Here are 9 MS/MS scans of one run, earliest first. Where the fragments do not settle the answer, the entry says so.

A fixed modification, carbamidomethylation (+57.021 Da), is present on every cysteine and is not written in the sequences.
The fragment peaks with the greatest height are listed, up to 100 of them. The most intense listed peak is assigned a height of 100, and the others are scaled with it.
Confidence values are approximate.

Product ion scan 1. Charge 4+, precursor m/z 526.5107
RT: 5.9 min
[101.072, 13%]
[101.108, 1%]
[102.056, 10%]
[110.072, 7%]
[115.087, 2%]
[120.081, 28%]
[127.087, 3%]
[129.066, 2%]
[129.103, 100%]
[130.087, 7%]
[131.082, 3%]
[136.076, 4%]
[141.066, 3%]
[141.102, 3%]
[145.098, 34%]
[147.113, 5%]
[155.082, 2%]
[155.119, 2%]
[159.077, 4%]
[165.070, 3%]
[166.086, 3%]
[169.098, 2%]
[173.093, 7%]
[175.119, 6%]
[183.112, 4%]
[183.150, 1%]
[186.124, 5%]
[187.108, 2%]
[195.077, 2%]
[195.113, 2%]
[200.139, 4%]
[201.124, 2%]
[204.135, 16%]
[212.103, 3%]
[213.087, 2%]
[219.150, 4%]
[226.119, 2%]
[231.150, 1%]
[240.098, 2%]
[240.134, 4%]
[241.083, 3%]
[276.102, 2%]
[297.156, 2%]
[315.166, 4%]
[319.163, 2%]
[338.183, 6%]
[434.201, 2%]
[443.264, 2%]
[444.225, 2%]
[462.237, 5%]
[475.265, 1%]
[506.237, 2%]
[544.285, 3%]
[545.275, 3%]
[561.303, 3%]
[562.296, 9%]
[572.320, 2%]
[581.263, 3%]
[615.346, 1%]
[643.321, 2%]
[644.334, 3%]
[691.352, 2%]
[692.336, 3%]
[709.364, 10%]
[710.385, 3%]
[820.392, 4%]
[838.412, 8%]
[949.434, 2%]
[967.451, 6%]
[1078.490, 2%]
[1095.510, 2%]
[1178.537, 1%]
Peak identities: y1 +K 147.113 | y2 +G 204.135 | y3 +D 319.163 | y4 +R 475.265 | y5 +S 562.296 | y6 +F 709.364 | y7 +E 838.412 | y8 +E 967.451 | y9 +Q 1095.510 | b2 +TA 173.093 | b6 615.346 | y1-H2O 129.103 | y1-NH3 130.087 | y2-H2O 186.124 | y2-NH3 187.108 | y5-H2O 544.285 | y5-NH3 545.275 | y6-H2O 691.352 | y6-NH3 692.336 | y7-H2O 820.392 | y8-H2O 949.434 | y9-NH3 1078.490 | b2-H2O 155.082 | a2 145.098 | int. KGE-H2O 297.156 | int. KGE 315.166 | int. KGEK 443.264 | int. GEKF 462.237 | int. FSRD 506.237 | imm(Q) 101.072 | imm(K) 101.108 | imm(E) 102.056 | imm(F) 120.081
Peptide matches:
#1 TAKGEKFVM(+15.99)QEEFSRDGK | confident, 99%
Mass error: +1.6 ppm
Cleavages seen: 11 of 17
Source protein: Protein disulfide-isomerase A3 (PDIA3, P30101)
Residues: 330-347

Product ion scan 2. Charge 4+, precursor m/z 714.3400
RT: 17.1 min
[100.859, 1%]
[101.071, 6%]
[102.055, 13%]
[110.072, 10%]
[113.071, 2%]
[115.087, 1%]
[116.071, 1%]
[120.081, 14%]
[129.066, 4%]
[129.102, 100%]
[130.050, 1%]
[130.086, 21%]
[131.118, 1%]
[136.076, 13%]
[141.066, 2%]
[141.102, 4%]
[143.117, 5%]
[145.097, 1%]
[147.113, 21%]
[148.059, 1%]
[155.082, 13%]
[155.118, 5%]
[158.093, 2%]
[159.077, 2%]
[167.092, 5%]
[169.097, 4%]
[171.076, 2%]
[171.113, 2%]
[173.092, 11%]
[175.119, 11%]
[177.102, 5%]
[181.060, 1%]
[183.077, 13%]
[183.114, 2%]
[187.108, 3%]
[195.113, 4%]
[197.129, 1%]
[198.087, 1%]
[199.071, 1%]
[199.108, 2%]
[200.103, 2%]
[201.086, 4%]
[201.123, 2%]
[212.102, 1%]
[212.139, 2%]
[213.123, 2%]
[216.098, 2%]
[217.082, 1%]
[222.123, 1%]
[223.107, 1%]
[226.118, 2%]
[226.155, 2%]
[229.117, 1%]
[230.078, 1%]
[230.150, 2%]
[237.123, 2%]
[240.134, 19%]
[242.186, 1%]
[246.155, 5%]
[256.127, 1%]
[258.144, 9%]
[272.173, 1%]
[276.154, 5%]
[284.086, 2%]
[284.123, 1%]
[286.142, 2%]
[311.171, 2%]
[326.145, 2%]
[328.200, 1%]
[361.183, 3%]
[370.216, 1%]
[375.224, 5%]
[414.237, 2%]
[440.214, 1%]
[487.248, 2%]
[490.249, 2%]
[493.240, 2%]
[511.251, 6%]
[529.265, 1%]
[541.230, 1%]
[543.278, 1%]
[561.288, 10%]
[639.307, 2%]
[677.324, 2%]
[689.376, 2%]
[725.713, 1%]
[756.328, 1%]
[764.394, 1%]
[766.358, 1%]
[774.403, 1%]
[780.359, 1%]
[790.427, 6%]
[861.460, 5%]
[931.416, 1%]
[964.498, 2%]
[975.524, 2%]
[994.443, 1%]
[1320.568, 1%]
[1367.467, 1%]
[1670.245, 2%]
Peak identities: y1 +K 147.113 | y2 +E 276.154 | y3 +V 375.224 | y4 +D 490.249 | y5 +A 561.288 | y6 +K 689.376 | y7 +T 790.427 | y8 +A 861.460 | y9 +N 975.524 | b2 +EA 201.086 | b5 +EKA 529.265 | y1-H2O 129.102 | y1-NH3 130.086 | y2-H2O 258.144 | y5-H2O 543.278 | b2-H2O 183.077 | b4-H2O 440.214 | b5-H2O 511.251 | b5-H2O++ 256.127 | b6-H2O 639.307 | b13-NH3++ 766.358 | b16-H2O++ 931.416 | a1 102.055 | a2 173.092 | imm(Q) 101.071 | imm(Y) 136.076
Peptide matches:
#1 EAEKAQQSYERLDN(+0.98)DTNATKADVEK | possible, 40%
#2 EAEKAQQ(+0.98)SYERLDNDTNATKADVEK | unlikely, 20%
#3 EAEKAQQSYERLDNDTN(+0.98)ATKADVEK | unlikely, 20%
The peaks do not settle the modification site.
Source protein: Formin-binding protein 1-like (FNBP1L, Q5T0N5)
Residues: 146-170

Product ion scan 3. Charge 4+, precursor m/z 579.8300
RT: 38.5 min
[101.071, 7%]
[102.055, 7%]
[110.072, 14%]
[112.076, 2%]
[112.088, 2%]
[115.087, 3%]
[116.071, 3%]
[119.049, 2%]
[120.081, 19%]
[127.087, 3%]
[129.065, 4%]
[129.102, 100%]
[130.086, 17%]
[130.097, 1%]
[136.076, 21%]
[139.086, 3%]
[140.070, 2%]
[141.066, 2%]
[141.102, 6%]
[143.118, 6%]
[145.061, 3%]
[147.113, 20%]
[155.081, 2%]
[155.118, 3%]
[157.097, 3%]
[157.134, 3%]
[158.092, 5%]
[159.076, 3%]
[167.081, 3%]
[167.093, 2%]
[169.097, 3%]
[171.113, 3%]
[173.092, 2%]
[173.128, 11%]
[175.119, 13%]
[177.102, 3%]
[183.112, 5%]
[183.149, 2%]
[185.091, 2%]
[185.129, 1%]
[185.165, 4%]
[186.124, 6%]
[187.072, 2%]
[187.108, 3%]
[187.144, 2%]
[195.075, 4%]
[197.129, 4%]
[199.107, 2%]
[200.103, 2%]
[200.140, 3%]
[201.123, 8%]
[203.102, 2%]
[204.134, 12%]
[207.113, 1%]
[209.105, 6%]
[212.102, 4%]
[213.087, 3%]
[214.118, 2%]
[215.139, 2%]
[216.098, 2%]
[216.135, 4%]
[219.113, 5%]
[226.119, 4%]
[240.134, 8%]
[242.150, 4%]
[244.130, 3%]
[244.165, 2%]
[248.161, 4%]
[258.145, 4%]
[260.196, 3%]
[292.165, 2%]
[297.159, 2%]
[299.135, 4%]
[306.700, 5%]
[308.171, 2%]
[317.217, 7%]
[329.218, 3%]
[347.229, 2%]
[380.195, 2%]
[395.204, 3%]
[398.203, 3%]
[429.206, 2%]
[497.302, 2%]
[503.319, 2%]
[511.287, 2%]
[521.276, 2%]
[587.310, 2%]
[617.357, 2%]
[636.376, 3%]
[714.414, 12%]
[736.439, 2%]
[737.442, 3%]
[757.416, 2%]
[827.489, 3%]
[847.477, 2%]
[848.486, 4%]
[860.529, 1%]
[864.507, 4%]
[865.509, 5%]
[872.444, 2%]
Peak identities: y1 +K 147.113 | y2 +G 204.134 | y3 +L 317.217 | y5 +SV 503.319 | y6 +N 617.357 | y7 +P 714.414 | y8 +L 827.489 | b2 +IS 201.123 | b3 +G 258.145 | y1-H2O 129.102 | y1-NH3 130.086 | y2-H2O 186.124 | y2-NH3 187.108 | b2-H2O 183.112 | b3-H2O 240.134 | a2 173.128 | int. SGV-H2O 226.119 | int. SGV 244.130 | int. PNS 299.135 | int. SKL 329.218 | int. PNSV 398.203 | int. PNSVL 511.287 | imm(E) 102.055
Peptide matches:
#1 ISGVNAKKEM(+15.99)VTSKLPNSVLGK | probable, 90%
Mass error: +1.1 ppm
Cleavages seen: 9 of 21
Source protein: EH domain-containing protein 4 (EHD4, Q9H223)
Residues: 465-486

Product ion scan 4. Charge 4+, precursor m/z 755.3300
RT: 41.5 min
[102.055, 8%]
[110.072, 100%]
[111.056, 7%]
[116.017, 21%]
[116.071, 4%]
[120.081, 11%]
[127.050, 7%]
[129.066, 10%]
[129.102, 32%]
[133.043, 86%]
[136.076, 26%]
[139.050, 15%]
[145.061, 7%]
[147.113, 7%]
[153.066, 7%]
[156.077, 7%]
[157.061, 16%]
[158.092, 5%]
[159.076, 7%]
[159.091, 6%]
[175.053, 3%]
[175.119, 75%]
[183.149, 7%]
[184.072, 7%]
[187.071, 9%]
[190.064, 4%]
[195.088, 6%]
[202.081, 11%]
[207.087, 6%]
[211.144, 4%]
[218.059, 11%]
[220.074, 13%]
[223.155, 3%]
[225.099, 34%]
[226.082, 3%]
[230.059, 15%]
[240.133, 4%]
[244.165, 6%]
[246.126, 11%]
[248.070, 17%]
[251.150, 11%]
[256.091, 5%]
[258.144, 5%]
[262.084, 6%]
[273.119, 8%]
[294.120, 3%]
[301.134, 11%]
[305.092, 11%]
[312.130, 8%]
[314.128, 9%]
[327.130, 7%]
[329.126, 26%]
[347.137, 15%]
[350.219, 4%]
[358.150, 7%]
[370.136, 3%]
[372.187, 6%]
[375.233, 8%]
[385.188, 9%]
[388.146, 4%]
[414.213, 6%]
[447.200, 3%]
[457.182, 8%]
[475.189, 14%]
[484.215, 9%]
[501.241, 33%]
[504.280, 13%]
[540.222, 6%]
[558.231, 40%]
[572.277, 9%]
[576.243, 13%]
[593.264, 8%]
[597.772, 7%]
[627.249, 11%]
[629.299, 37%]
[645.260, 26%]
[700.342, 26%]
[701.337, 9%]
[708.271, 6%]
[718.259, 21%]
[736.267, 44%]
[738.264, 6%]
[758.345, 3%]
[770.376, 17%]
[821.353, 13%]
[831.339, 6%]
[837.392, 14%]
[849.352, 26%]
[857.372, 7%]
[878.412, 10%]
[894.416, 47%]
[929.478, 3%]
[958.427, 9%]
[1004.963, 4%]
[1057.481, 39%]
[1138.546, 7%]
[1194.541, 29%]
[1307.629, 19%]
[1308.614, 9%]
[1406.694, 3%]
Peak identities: y1 +R 175.119 | y4 +PND 501.241 | y5 +A 572.277 | y6 +G 629.299 | y7 +A 700.342 | y8 +H 837.392 | y9 +G 894.416 | y10 +Y 1057.481 | y11 +H 1194.541 | y11++ 597.772 | y12 +L 1307.629 | y13 +V 1406.694 | y20++ 1004.963 | b2 +HS 225.099 | b3 +S 312.130 | b4 +Y 475.189 | b5 +T 576.243 | b6 +C 736.267 | b7 +I 849.352 | y1-NH3 158.092 | y2-NH3 273.119 | y4-NH3 484.215 | b2-H2O 207.087 | b3-H2O 294.120 | b4-H2O 457.182 | b5-H2O 558.231 | b6-H2O 718.259 | b7-H2O 831.339 | a4 447.200 | a6 708.271 | int. GS-H2O 127.050 | int. AG 129.066 | int. GS 145.061 | int. SA 159.076 | int. NS-H2O 184.072 | int. GE 187.071 | int. CG-CO 190.064 | int. GH 195.088 | int. NS 202.081 | int. CG 218.059 | int. LH-CO 223.155 | int. SAV-H2O 240.133 | int. LH 251.150 | int. SAV 258.144 | int. TC 262.084 | int. CGS 305.092 | int. PND 327.130 | int. VLH 350.219 | int. HYG 358.150 | int. NSAV 372.187 | int. SGEN 388.146 | int. LHY 414.213 | imm(E) 102.055 | imm(H) 110.072 | imm(C(cam)) 133.043 | imm(Y) 136.076
Peptide matches:
#1 HSSYTCICGSGENSAVLHYGHAGAPNDR as its M+1 isotope | probable, 85%
Cleavages seen: 18 of 27
Source protein: Xaa-Pro dipeptidase (PEPD, P12955)
Residues: 238-265

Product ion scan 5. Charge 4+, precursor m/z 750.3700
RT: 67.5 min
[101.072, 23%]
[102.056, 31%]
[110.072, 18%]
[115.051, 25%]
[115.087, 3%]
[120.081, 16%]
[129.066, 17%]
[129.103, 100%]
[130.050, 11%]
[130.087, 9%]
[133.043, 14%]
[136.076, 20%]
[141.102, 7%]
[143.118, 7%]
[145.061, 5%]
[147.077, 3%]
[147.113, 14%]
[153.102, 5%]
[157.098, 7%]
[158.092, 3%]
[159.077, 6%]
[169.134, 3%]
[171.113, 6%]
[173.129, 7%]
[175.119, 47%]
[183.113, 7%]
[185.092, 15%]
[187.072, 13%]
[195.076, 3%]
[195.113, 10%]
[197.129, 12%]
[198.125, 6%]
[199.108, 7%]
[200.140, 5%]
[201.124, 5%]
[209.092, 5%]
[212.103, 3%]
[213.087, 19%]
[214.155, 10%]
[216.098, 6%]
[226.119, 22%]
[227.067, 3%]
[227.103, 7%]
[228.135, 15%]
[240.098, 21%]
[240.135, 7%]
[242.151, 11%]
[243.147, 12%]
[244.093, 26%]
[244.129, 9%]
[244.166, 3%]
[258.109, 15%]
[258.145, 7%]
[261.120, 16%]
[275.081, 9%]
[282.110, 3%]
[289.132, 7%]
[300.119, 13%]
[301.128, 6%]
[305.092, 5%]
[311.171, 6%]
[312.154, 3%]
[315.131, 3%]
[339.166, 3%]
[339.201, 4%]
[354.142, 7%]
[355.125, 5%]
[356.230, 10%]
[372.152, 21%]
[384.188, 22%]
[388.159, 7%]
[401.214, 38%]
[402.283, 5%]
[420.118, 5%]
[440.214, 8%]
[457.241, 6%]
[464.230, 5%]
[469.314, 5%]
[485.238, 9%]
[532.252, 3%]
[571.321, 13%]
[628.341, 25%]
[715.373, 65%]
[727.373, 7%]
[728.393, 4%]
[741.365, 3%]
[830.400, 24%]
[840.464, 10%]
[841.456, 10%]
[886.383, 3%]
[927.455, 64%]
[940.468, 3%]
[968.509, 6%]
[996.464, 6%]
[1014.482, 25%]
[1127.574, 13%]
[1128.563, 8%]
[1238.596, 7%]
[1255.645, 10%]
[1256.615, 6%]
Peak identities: y1 +R 175.119 | y3 +PE 401.214 | y5 +GL 571.321 | y6 +G 628.341 | y7 +S 715.373 | y8 +D 830.400 | y9 +P 927.455 | y9++ 464.230 | y10 +S 1014.482 | y11 +I 1127.574 | y12 +Q(+0.98) 1256.615 | b2 +GG 115.051 | b3 +E 244.093 | b4 +Q 372.152 | b5 +I 485.238 | b7 +NK 727.373 | b8 +I 840.464 | b9 +Q 968.509 | y1-NH3 158.092 | y3-NH3 384.188 | y12-H2O 1238.596 | b4-H2O 354.142 | b4-NH3 355.125 | a3 216.098 | a5 457.241 | int. GGL 228.135 | int. SPD-H2O 282.110 | int. SPD 300.119 | int. SGC 305.092 | int. GEQ 315.131 | int. INK 356.230 | int. DSGC 420.118 | int. INKI 469.314 | imm(Q) 101.072 | imm(E) 102.056 | imm(C(cam)) 133.043
Peptide matches:
#1 GGEQINKIQQDSGCKVQ(+0.98)ISPDSGGLPER | possible, 60%
#2 GGEQINKIQQ(+0.98)DSGCKVQISPDSGGLPER | unlikely, 25%
#3 GGEQINKIQQDSGCKVQISPDSGGLPER as its M+1 isotope | unlikely, 10%
Source protein: Far upstream element-binding protein 2 (KHSRP, Q92945)
Residues: 163-190

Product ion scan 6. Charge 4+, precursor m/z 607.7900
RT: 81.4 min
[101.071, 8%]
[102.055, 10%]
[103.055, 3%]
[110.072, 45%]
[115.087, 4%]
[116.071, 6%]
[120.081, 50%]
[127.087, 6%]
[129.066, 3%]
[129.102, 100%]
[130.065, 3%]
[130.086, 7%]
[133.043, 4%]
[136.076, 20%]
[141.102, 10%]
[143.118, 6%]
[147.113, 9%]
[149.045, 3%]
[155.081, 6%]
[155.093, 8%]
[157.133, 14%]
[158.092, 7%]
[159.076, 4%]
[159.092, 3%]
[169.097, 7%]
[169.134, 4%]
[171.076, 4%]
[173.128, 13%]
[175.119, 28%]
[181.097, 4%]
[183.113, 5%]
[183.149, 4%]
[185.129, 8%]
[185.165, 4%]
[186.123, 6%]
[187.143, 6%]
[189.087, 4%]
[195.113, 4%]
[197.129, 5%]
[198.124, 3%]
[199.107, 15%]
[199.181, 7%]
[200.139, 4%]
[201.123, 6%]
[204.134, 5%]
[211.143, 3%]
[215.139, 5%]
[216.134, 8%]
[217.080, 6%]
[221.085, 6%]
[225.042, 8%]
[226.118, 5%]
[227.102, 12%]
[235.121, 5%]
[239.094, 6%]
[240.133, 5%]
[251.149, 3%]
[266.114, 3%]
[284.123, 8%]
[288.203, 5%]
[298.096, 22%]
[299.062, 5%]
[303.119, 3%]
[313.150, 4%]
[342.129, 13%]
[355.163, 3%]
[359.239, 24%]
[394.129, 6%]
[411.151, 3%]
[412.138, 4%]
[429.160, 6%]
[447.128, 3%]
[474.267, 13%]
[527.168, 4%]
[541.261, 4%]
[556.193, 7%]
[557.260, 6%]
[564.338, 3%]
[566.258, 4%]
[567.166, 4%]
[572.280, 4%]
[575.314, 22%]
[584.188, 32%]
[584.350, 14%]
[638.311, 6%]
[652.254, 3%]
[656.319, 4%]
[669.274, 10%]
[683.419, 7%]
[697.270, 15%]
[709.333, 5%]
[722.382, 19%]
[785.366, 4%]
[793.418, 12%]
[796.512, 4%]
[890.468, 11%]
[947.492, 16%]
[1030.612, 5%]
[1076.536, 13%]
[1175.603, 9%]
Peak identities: y1 +R 175.119 | y2 +I 288.203 | y3 +A 359.239 | y4 +D 474.267 | y5 +T 575.314 | y6 +F 722.382 | y7 +A 793.418 | y8 +P 890.468 | y9 +G 947.492 | y10 +E 1076.536 | y11 +V 1175.603 | b2 +HC 298.096 | b3 +N 412.138 | b4 +N(+0.98) 527.168 | b5 +G 584.188 | b6 +I 697.270 | y1-NH3 158.092 | b3-H2O 394.129 | b5-NH3 567.166 | a5 556.193 | a6 669.274 | int. GPA 226.118 | int. EGP-H2O 266.114 | int. EGP 284.123 | int. PED 342.129 | int. EGPA 355.163 | int. PEDS 429.160 | int. CNN(+0.98)G 447.128 | int. PEDSKV 656.319 | imm(E) 102.055 | imm(H) 110.072 | imm(F) 120.081 | imm(C(cam)) 133.043
Peptide matches:
#1 HCNN(+0.98)GIPEDSKVEGPAFTDAIR | probable, 90%
Mass error: +7.6 ppm
Cleavages seen: 16 of 21
Source protein: Protein Niban 2 (NIBAN2, Q96TA1)
Residues: 193-214

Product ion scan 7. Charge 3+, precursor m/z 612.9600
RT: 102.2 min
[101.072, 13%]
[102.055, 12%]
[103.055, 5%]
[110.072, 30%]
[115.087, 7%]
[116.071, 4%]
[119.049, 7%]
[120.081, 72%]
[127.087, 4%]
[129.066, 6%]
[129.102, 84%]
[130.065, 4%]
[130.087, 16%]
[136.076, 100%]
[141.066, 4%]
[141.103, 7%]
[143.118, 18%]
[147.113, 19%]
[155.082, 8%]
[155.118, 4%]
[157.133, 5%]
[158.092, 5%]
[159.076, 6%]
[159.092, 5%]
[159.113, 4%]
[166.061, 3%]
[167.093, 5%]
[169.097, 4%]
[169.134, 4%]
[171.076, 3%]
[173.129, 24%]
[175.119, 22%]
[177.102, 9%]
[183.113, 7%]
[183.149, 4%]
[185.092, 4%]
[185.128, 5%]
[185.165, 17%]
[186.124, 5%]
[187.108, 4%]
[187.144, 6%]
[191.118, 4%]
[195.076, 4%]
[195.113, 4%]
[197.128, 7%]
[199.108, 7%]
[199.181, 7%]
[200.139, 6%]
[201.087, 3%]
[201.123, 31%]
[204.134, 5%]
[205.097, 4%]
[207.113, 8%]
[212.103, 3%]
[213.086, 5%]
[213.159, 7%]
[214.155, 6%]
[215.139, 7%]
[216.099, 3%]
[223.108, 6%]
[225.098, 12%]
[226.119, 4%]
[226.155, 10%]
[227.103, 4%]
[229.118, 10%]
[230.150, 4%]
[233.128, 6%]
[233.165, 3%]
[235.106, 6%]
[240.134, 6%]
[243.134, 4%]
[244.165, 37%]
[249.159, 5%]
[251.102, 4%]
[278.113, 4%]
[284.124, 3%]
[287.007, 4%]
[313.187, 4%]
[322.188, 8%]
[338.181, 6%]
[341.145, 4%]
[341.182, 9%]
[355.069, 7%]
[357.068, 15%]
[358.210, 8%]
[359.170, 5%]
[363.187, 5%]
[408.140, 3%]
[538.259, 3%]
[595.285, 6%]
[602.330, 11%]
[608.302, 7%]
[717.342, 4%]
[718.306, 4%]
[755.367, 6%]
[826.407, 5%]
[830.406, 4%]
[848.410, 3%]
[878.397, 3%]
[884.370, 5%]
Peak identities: y1 +K 147.113 | y2 +P 244.165 | y3 +N 358.210 | y5 +SY 608.302 | y6 +F 755.367 | y7 +A 826.407 | b7 848.410 | y1-H2O 129.102 | y1-NH3 130.087 | y2-H2O 226.155 | y3-NH3 341.182 | b6-NH3 718.306 | b7-H2O 830.406 | a1 101.072 | int. YED 408.140 | imm(E) 102.055 | imm(F) 120.081 | imm(Y) 136.076
Peptide matches:
#1 QAKYEDLYAFSYNPK | probable, 90%
Mass error: -8.1 ppm
Cleavages seen: 7 of 14
Source protein: Phosphatidylinositol-3,5-bisphosphate 3-phosphatase MTMR6 (MTMR6, Q9Y217)
Residues: 101-115

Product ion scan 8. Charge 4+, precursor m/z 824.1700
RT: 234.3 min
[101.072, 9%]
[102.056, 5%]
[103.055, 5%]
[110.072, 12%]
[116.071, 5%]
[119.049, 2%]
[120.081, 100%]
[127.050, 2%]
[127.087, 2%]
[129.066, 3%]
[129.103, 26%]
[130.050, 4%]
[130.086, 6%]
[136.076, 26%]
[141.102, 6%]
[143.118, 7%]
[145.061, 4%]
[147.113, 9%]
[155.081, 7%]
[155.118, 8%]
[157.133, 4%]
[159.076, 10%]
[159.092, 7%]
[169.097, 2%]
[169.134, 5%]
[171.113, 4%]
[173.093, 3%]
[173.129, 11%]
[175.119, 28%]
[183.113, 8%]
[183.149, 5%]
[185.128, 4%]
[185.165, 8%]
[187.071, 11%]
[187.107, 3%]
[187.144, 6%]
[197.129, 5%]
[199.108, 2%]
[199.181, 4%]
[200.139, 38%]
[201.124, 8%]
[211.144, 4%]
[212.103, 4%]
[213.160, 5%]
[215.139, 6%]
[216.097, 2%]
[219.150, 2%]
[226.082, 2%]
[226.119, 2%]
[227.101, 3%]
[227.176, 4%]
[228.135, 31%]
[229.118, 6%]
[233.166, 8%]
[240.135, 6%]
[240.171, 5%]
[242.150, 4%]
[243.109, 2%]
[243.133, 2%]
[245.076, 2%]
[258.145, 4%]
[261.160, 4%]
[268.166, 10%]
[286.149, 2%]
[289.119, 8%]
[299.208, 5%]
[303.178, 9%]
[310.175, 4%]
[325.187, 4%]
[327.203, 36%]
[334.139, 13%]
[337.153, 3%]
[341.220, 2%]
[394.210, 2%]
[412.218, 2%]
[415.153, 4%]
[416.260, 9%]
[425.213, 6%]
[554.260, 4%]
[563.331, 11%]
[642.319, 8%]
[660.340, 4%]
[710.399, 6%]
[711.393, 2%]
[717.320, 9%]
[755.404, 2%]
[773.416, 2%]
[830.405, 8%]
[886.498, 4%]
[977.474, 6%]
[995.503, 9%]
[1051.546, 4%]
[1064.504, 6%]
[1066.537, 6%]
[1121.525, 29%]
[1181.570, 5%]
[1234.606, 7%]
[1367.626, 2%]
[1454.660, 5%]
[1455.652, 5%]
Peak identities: y1 +R 175.119 | y2 +Q 303.178 | y3 +L 416.260 | y4 +F 563.331 | y5 +F 710.399 | y8 +GNN 995.503 | y9 +A 1066.537 | y10 +D 1181.570 | y12 +GE 1367.626 | y13 +S 1454.660 | b2 +NL 228.135 | b3 +V 327.203 | y2-NH3 286.149 | b3-NH3 310.175 | a2 200.139 | a3 299.208 | int. IGS-H2O 240.135 | int. AGN 243.109 | int. IGS 258.145 | int. LPG 268.166 | int. PGIG 325.187 | int. PGIGS 412.218 | imm(Q) 101.072 | imm(E) 102.056 | imm(F) 120.081 | y13 iso1 1455.652
Peptide matches:
#1 NLVLPGIGSFTIIDGNQVSGEDAGNNFFLQR as its M+1 isotope | likely, 70%
#2 NLVLPGIGSFTIIDGN(+0.98)QVSGEDAGNNFFLQR | unlikely, 10%
#3 NLVLPGIGSFTIIDGNQ(+0.98)VSGEDAGNNFFLQR | unlikely, 5%
Source protein: NEDD8-activating enzyme E1 regulatory subunit (NAE1, Q13564)
Residues: 48-78

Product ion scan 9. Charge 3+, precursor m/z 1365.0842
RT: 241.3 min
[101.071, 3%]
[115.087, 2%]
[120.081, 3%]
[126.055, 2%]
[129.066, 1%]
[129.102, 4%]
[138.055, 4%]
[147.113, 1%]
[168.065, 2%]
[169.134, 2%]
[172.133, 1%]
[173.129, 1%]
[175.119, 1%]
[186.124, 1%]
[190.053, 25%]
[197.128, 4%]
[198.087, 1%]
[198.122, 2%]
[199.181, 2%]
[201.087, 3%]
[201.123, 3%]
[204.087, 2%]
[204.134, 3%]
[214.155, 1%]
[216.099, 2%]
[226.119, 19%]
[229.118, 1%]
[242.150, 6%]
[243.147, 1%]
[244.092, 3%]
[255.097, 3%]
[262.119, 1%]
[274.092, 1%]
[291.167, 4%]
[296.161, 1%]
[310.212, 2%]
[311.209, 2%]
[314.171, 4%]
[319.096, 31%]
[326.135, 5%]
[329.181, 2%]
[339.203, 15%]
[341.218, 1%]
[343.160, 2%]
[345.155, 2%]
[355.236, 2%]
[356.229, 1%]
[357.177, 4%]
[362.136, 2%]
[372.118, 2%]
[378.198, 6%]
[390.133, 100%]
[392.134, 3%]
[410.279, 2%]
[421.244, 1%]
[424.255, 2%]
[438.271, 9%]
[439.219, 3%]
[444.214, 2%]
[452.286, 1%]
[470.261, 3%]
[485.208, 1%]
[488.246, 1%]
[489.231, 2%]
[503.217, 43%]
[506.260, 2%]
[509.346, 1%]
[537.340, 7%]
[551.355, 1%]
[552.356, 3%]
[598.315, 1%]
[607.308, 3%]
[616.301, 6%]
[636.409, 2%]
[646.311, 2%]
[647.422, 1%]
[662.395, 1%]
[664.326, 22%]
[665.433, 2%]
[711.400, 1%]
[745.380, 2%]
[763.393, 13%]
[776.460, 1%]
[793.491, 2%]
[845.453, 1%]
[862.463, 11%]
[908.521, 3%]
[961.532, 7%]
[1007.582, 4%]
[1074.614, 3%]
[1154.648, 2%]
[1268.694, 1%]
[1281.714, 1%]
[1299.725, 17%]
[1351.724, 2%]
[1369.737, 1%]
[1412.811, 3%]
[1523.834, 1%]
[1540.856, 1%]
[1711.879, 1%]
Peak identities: y1 +K 147.113 | y2 +G 204.134 | y3 +S 291.167 | y4 +S 378.198 | y5 +Q 506.260 | y6 +T 607.308 | y7 +G 664.326 | y8 +V 763.393 | y9 +V 862.463 | y10 +V 961.532 | y11 +I 1074.614 | y13 +PQ 1299.725 | y14 +L 1412.811 | b1 +(+42.01)-M(+15.99) 190.053 | b2 +E 319.096 | b3 +A 390.133 | b4 +L 503.217 | b5 +I 616.301 | y1-H2O 129.102 | y2-H2O 186.124 | y5-H2O 488.246 | y5-NH3 489.231 | y7-H2O 646.311 | y8-H2O 745.380 | y13-H2O 1281.714 | b2-CH4SO 255.097 | b3-CH4SO 326.135 | b3-H2O 372.118 | b4-CH4SO 439.219 | b4-H2O 485.208 | a3 362.136 | int. GA 129.066 | int. PV-CO 169.134 | int. TV-CO 173.129 | int. PV 197.128 | int. NT-H2O 198.087 | int. PQ-CO 198.122 | int. EA 201.087 | int. TV 201.123 | int. LQ-CO 214.155 | int. NT 216.099 | int. PQ 226.119 | int. DI 229.118 | int. LQ 242.150 | int. NK 243.147 | int. QD 244.092 | int. FN 262.119 | int. EAL-H2O 296.161 | int. IPV 310.212 | int. EAL 314.171 | int. TVGA 329.181 | int. QLP 339.203 | int. QIV 341.218 | int. QDV 343.160 | int. IIQ 355.236 | int. INK 356.229 | int. LQD 357.177 | int. PVIN 424.255 | int. PQIV 438.271 | int. IQLP 452.286 | int. DIIQ 470.261 | int. PQIVV 537.340 | int. PQIVVV 636.409 | int. PVINKL 665.433 | imm(Q) 101.071 | imm(F) 120.081
Peptide matches:
#1 (+42.01)-M(+15.99)EALIPVINKLQDVFNTVGADIIQLPQIVVVGTQSSGK | confident, 99%
Mass error: +3.1 ppm
Cleavages seen: 18 of 37
Source protein: Dynamin-1-like protein (DNM1L, O00429)
Residues: 1-38

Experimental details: Species sampled: Homo sapiens. Sample conditions: strain: HUVEC (primary human umbilical vein endothelial cells); material: endothelial cells; extract: cytoplasmic protein fraction; treatment: untreated control; method: Q Exactive, data-dependent acquisition, label-free. Digestion was done with trypsin. Fragmentation mode: HCD.